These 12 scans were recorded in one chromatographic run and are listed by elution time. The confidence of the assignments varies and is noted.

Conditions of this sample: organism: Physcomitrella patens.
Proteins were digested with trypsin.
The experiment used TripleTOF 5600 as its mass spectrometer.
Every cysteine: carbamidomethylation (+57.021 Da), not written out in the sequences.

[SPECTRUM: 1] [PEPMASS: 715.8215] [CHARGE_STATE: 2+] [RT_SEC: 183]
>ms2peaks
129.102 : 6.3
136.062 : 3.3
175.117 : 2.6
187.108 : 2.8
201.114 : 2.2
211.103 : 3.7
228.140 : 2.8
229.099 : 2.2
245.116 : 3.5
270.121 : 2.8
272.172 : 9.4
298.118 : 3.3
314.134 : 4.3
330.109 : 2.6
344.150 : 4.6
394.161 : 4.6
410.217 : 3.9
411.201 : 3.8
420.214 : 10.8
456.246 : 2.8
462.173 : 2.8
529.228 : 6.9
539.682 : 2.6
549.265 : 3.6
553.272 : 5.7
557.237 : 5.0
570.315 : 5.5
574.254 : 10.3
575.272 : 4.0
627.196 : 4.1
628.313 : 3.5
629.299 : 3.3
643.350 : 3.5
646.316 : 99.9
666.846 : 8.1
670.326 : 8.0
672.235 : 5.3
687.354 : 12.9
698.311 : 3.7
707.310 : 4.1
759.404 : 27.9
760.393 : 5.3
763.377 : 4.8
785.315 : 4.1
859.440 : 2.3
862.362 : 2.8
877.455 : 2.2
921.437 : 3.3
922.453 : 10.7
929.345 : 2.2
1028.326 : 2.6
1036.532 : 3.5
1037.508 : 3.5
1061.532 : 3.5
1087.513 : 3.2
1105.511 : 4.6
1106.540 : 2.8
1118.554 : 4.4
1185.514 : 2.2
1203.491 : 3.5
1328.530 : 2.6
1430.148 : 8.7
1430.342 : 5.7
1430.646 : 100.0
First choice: LNS[Phospho]NYLPESTGR, 99%
Monoisotopic mass: 1429.6239 Da; Precursor error: +3.2 ppm
What each peak is: 175.117: y1, 211.103: b2-17, 314.134: int(PES), 411.201: b4-98, 420.214: y4, 549.265: y5, 553.272: y10-98(2+), 574.254: b5-98, 628.313: y6-18, 646.316: y6, 672.235: b5, 687.354: b6-98, 707.310: precursor-17(2+), 759.404: y7, 785.315: b6, 922.453: y8, 1105.511: y10-98, 1203.491: y10

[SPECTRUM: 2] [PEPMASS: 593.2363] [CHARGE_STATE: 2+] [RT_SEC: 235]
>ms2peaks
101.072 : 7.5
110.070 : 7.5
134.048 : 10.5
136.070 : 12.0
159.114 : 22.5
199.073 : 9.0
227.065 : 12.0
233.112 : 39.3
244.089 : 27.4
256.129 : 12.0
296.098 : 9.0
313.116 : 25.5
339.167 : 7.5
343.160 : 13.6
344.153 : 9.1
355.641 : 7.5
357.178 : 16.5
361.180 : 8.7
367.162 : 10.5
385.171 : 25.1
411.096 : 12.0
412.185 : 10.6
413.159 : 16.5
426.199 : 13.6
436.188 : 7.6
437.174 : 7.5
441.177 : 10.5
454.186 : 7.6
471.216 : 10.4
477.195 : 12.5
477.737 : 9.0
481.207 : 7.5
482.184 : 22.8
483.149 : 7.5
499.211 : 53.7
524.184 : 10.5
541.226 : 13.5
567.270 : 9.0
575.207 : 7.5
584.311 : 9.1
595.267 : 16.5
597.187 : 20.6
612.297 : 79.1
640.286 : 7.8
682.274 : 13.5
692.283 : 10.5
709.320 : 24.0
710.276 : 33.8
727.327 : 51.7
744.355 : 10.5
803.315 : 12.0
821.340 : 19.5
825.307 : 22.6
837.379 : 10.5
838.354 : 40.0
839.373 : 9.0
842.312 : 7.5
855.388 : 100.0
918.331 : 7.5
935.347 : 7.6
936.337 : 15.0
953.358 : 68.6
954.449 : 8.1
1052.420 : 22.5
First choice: S[Phospho]VSENLDQVD, 85%; or SVS[Phospho]ENLDQVD, 10%
Monoisotopic mass: 1184.4598 Da; Precursor error: -1.5 ppm
What each peak is, assuming the first: 101.072: imm(Q), 233.112: y2, 256.129: b3-98, 339.167: int(ENL-18), 343.160: y3-18, 357.178: int(ENL), 385.171: b4-98, 471.216: int(NLDQ), 483.149: b4, 499.211: b5-98, 597.187: b5, 612.297: b6-98, 682.274: a6, 710.276: b6, 727.327: b7-98, 825.307: b7, 855.388: b8-98, 935.347: b8-18, 936.337: b8-17, 953.358: b8, 954.449: b9-98, 1052.420: b9

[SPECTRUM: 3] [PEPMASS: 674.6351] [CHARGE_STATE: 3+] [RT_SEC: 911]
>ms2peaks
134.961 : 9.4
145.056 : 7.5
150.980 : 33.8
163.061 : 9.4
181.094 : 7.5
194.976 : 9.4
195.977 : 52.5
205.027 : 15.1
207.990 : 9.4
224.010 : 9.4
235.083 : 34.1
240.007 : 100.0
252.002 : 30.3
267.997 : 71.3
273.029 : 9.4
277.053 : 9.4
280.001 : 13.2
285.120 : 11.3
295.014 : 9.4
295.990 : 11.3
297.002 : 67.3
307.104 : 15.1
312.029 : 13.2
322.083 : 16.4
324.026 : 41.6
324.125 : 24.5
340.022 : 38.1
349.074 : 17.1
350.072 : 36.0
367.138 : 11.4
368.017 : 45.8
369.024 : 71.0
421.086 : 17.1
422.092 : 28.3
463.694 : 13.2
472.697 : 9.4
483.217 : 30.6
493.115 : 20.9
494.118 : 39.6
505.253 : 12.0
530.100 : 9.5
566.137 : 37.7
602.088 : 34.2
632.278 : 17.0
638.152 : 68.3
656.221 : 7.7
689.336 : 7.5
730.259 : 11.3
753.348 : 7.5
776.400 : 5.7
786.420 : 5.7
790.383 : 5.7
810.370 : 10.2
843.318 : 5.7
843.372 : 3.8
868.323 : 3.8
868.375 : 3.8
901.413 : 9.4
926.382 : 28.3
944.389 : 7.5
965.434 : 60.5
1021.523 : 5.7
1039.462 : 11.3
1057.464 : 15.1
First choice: RY[Phospho]SQDITLPDTM[Oxidation]TEQK, 70%; or RYS[Phospho]QDITLPDTM[Oxidation]TEQK, 20%
What each peak is, assuming the first: 235.083: b3-18(2+), 463.694: b7-18(2+), 472.697: b7(2+), 483.217: y8(2+), 730.259: b5, 753.348: y6, 868.375: y7, 926.382: b7-18, 944.389: b7, 965.434: y8, 1039.462: b8-18, 1057.464: b8

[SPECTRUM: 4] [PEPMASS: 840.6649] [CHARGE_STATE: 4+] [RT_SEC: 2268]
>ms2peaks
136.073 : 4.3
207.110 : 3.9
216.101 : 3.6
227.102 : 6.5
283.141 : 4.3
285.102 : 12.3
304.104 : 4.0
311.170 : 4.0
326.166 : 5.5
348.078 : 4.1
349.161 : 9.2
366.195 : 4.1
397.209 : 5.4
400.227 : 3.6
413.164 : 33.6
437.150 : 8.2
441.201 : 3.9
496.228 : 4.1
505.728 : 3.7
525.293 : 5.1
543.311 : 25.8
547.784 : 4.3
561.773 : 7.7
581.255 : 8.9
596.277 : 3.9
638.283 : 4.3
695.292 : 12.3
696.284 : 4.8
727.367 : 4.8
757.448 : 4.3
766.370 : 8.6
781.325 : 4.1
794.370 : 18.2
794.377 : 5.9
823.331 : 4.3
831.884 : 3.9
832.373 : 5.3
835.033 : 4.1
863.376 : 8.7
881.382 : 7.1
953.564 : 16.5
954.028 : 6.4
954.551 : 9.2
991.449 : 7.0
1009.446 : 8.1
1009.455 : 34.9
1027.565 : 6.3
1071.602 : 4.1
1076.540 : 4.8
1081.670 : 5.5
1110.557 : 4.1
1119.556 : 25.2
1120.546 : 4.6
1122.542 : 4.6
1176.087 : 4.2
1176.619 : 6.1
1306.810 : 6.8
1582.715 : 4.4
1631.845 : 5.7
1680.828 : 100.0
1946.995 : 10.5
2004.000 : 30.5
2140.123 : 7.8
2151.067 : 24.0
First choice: M[Oxidation]HQPAGGVSQISFGGEESAS[Phospho]PKKPVTIPEVAK, 70%; or M[Oxidation]HQPAGGVSQISFGGEES[Phospho]ASPKKPVTIPEVAK, 20%; or M[Oxidation]HQPAGGVSQIS[Phospho]FGGEESASPKKPVTIPEVAK, 10%
What each peak is, assuming the first: 227.102: int(PE), 283.141: int(PAGG), 285.102: b2, 349.161: b3-64, 397.209: int(PEVA), 413.164: b3, 441.201: b9(2+), 496.228: b10-18(2+), 525.293: y5-18, 543.311: y5, 561.773: b11(2+), 581.255: b5, 596.277: b12-18(2+), 638.283: b6, 695.292: b7, 757.448: y7, 766.370: a8, 794.370: b8, 863.376: b9-18, 881.382: b9, 953.564: y9, 991.449: b10-18, 1009.455: b10, 1081.670: y10, 1110.557: y21-18(2+), 1119.556: y21(2+), 1120.546: precursor(3+), 1122.542: b11, 1176.087: y22(2+), 1306.810: y12, 1582.715: b16-17, 1631.845: y15, 1946.995: y18, 2004.000: y19, 2140.123: y21-98, 2151.067: y20

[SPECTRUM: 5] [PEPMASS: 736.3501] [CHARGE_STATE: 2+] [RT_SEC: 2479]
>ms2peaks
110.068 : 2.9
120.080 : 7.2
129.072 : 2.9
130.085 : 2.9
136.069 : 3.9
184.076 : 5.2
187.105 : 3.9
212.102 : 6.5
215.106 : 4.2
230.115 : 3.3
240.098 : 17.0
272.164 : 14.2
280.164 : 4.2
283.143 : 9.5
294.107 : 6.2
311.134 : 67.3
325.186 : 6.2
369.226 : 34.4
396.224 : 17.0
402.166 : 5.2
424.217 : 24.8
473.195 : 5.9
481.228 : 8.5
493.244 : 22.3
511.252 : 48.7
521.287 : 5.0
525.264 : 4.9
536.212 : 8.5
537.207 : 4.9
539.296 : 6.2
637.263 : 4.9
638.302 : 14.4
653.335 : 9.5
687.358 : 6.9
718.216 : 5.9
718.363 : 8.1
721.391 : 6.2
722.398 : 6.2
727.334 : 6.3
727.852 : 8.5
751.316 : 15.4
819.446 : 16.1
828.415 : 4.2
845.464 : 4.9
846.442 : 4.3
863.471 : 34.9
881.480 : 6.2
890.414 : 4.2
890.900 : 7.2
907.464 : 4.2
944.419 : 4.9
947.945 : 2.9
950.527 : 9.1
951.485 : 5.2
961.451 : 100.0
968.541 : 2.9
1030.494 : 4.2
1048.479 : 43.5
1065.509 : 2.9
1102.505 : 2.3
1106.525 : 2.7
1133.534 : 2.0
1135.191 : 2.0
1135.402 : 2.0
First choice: [Gln->pyro-Glu]-QQALSPLNTS[Phospho]PPR, 90%; or [Gln->pyro-Glu]-QQALSPLNT[Phospho]SPPR, 10%
Monoisotopic mass: 1470.6868 Da; Precursor error: -0.8 ppm
What each peak is, assuming the first: 212.102: a2, 240.098: b2, 283.143: a3, 294.107: b3-17, 311.134: b3, 325.186: int(PLN), 369.226: y3, 396.224: a4, 424.217: b4, 481.228: y8(2+), 493.244: b5-18, 511.252: b5, 539.296: y5-98, 637.263: y5, 653.335: y6-98, 687.358: precursor-98(2+), 721.391: b7, 727.334: precursor-18(2+), 751.316: y6, 863.471: y8-98, 944.419: y8-17, 961.451: y8, 1048.479: y9

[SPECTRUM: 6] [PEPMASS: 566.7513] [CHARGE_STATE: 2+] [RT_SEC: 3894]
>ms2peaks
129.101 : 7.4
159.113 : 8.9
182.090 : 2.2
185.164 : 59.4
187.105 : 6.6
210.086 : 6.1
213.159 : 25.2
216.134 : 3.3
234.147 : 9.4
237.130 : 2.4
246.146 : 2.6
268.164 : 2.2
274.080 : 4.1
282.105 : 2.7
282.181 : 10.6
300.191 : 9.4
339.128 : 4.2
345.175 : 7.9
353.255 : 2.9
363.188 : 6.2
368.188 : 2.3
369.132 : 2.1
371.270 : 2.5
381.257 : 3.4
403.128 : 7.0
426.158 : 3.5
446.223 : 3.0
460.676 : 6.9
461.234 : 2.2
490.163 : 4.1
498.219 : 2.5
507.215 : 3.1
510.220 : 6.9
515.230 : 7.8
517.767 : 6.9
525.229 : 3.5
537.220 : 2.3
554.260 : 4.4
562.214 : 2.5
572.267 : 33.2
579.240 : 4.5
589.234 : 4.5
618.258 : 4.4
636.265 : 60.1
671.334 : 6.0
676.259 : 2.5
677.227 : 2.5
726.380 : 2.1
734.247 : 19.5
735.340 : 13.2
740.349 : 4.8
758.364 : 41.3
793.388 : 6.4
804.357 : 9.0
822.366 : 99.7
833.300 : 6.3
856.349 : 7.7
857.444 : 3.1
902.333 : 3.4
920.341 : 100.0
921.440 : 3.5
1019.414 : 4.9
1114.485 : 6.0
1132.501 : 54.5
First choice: LVSVGS[Phospho]M[Oxidation]ESK, 99%
Monoisotopic mass: 1131.4883 Da; Precursor error: -0.2 ppm
What each peak is: 129.101: y1-18, 185.164: a2, 213.159: b2, 216.134: y2-18, 234.147: y2, 282.181: b3-18, 300.191: b3, 345.175: y3-18, 363.188: y3, 381.257: b4-18, 446.223: y4-64, 460.676: y8(2+), 510.220: y4, 517.767: precursor-98(2+), 579.240: y5-98, 636.265: y6-98, 677.227: y5, 734.247: y6, 735.340: y7-98, 822.366: y8-98, 833.300: y7, 856.349: y8-64, 902.333: y8-18, 920.341: y8, 921.440: y9-98, 1019.414: y9, 1132.501: precursor

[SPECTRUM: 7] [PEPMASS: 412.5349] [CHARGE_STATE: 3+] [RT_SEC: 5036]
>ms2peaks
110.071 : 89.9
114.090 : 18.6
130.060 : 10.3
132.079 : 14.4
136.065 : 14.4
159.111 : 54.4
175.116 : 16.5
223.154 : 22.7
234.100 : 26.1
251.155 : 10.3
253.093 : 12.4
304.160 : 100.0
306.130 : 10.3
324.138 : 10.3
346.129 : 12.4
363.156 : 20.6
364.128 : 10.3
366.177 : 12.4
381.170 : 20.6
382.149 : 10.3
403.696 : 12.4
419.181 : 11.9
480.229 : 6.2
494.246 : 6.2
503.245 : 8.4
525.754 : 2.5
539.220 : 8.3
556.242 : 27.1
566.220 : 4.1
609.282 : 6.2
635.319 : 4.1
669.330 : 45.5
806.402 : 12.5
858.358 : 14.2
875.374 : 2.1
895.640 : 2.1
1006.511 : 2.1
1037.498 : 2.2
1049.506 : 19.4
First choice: SVGWHIHDER, 99%
Monoisotopic mass: 1234.5843 Da; Precursor error: -1.2 ppm
What each peak is: 110.071: imm(H), 159.111: a2, 175.116: y1, 253.093: int(HD), 304.160: y2, 366.177: int(IHD), 403.696: y6(2+), 419.181: y3, 480.229: int(VGWH), 494.246: int(GWHI), 539.220: y4-17, 556.242: y4, 669.330: y5, 806.402: y6, 1049.506: y8

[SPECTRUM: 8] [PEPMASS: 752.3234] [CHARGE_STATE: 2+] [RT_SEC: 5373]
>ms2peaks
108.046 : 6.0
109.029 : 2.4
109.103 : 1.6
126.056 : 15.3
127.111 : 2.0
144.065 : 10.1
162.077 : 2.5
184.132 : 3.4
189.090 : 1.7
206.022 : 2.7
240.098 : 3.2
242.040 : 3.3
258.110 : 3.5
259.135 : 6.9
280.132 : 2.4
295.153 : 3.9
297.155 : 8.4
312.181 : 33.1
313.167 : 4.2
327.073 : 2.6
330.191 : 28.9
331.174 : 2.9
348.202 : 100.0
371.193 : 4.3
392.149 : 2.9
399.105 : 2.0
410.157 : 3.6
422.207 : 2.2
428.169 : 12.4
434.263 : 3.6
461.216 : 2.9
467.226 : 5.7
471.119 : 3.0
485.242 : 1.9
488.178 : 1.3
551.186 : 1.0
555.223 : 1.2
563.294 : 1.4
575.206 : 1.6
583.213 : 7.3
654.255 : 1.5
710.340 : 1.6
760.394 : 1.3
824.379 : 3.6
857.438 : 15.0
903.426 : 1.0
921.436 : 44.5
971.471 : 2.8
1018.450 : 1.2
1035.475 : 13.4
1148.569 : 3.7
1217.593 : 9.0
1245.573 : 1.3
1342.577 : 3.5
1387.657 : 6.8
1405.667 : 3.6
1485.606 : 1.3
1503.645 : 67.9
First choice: TSS[Phospho]LNPNM[Oxidation]ESSLK, 90%; or TS[Phospho]SLNPNM[Oxidation]ESSLK, 5%
Monoisotopic mass: 1502.6324 Da; Precursor error: -0.1 ppm
What each peak is, assuming the first: 189.090: b2, 258.110: b3-98, 371.193: b4-98, 434.263: y4, 461.216: y8(2+), 485.242: b5-98, 563.294: y5, 583.213: b5, 710.340: y6, 824.379: y7, 857.438: y8-64, 903.426: y8-18, 921.436: y8, 1018.450: y9-17, 1035.475: y9, 1148.569: y10, 1217.593: y11-98, 1503.645: precursor

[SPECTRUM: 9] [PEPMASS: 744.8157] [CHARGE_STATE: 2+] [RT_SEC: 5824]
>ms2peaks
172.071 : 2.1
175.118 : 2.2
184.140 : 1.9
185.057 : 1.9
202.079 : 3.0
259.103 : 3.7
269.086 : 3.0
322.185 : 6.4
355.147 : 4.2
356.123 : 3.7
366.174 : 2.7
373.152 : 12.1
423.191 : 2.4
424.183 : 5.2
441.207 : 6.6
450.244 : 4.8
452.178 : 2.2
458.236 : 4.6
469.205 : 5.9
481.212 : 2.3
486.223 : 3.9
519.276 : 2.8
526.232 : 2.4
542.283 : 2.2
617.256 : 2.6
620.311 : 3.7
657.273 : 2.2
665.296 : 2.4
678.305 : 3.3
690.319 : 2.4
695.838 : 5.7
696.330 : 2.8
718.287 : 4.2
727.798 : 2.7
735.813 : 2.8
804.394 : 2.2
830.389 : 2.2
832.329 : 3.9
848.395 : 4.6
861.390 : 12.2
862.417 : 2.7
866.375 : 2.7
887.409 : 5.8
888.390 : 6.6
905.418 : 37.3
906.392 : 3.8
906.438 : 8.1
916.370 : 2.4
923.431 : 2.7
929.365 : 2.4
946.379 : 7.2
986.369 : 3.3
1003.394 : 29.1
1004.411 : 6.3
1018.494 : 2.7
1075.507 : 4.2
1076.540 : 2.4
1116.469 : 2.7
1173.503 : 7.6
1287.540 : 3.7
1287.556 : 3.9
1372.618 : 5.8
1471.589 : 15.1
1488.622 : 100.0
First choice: NSNGIGNNTS[Phospho]GAFR, 65%; or NSNGIGNNT[Phospho]SGAFR, 35%
What each peak is, assuming the first: 172.071: int(NG), 175.118: y1, 185.057: b2-17, 202.079: b2, 259.103: int(SNG), 322.185: y2, 356.123: b4-17, 373.152: b4, 450.244: y4, 458.236: a5, 469.205: b5-17, 486.223: b5, 519.276: y5-98, 526.232: b6-17, 617.256: y5, 620.311: y6-98, 695.838: precursor-98(2+), 718.287: y6, 735.813: precursor-18(2+), 832.329: y7, 848.395: y8-98, 905.418: y9-98, 929.365: y8-17, 946.379: y8, 986.369: y9-17, 1003.394: y9, 1018.494: y10-98, 1075.507: y11-98, 1116.469: y10, 1173.503: y11, 1287.556: y12, 1488.622: precursor

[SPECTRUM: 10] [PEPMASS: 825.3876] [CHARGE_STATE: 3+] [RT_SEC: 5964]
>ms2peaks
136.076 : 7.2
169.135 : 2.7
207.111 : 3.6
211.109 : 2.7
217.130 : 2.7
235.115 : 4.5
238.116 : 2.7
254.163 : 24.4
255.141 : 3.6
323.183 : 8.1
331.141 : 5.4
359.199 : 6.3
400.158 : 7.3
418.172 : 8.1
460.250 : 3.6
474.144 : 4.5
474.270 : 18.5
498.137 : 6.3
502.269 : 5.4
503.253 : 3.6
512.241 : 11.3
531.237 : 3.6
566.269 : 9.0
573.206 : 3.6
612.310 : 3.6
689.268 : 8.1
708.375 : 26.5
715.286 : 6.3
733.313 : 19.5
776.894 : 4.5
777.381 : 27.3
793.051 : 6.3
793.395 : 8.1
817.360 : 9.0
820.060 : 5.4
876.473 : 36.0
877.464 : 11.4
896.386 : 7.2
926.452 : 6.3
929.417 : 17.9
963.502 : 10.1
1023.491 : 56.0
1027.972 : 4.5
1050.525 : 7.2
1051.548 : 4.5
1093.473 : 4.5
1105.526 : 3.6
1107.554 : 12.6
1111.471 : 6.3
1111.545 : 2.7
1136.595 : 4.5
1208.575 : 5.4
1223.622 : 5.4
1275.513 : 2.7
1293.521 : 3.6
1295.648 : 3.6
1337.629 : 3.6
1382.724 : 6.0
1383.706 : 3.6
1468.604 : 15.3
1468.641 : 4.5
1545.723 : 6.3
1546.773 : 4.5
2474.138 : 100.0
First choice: RPS[Phospho]PTNPVYSSTGSSPAPHPTTR, 95%
Monoisotopic mass: 2473.1387 Da; Precursor error: +0.9 ppm
What each peak is: 136.076: imm(Y), 254.163: b2, 323.183: b3-98, 359.199: y3-18, 474.270: y4, 708.375: y6, 715.286: b6-18, 733.313: b6, 876.473: y8, 929.417: b8, 963.502: y9, 1050.525: y10, 1107.554: y11, 1295.648: y13, 1545.723: y15, 2474.138: precursor

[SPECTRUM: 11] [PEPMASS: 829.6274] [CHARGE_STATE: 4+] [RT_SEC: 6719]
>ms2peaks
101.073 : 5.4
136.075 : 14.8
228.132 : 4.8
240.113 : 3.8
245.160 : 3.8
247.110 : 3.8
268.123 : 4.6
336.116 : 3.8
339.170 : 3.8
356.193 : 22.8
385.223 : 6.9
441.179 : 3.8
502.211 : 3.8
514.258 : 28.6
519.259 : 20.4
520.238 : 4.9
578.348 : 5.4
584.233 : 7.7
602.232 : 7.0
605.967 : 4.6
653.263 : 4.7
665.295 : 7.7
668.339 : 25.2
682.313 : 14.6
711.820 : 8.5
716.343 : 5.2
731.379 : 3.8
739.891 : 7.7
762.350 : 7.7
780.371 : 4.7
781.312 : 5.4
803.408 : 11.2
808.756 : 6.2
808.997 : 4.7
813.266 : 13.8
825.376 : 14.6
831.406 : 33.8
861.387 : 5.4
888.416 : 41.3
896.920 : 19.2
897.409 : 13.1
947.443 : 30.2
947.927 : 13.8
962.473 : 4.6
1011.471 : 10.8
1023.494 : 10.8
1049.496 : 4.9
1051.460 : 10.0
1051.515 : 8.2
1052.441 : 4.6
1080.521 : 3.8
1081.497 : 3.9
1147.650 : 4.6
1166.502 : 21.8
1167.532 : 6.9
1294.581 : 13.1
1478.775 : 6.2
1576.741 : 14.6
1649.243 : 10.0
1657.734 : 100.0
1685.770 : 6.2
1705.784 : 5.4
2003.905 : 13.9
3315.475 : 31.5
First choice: RVEEPGYGYDQQTSEPTSLESGTQHS[Phospho]PKK, 85%
Monoisotopic mass: 3314.4729 Da; Precursor error: +2.3 ppm
What each peak is: 101.073: imm(Q), 136.075: imm(Y), 385.223: b3, 441.179: int(GYGY), 514.258: b4, 578.348: y5-98, 653.263: int(PGYGYD), 668.339: b6, 711.820: b12(2+), 739.891: y14-98(2+), 762.350: b13(2+), 780.371: y14-17(2+), 803.408: a7, 825.376: precursor-17(4+), 831.406: b7, 861.387: b15-18(2+), 888.416: b8, 896.920: y16(2+), 947.443: y17(2+), 962.473: y18-98(2+), 1011.471: y18(2+), 1049.496: y9, 1166.502: b10, 1294.581: b11, 1478.775: y14-98, 1576.741: y14, 1705.784: y15, 2003.905: y18-18

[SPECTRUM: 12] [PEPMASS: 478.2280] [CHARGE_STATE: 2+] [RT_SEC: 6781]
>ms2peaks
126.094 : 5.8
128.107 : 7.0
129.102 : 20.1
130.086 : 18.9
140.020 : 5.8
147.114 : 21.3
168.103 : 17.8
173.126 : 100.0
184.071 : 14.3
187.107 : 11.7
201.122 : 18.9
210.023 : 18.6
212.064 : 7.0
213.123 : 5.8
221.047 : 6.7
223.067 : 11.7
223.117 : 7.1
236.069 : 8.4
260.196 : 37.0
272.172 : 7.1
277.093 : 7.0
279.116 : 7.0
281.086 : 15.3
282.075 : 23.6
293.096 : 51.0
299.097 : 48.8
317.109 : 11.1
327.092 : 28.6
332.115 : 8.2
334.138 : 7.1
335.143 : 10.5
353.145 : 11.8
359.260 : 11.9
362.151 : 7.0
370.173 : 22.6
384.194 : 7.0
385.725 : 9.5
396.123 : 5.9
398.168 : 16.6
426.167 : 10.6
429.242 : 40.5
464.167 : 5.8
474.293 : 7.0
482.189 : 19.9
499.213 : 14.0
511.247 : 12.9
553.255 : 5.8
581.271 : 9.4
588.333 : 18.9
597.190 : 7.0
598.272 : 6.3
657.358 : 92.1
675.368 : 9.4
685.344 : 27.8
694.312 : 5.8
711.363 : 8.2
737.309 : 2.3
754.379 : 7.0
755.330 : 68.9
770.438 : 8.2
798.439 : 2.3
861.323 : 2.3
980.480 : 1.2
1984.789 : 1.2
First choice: SLS[Phospho]NDVLK, 99%
Monoisotopic mass: 954.4423 Da; Precursor error: -0.9 ppm
What each peak is: 129.102: y1-18, 130.086: y1-17, 147.114: y1, 173.126: a2, 201.122: b2, 260.196: y2, 359.260: y3, 385.725: y7-98(2+), 429.242: precursor-98(2+), 474.293: y4, 499.213: b5-98, 588.333: y5, 597.190: b5, 657.358: y6-98, 711.363: b7-98, 755.330: y6, 770.438: y7-98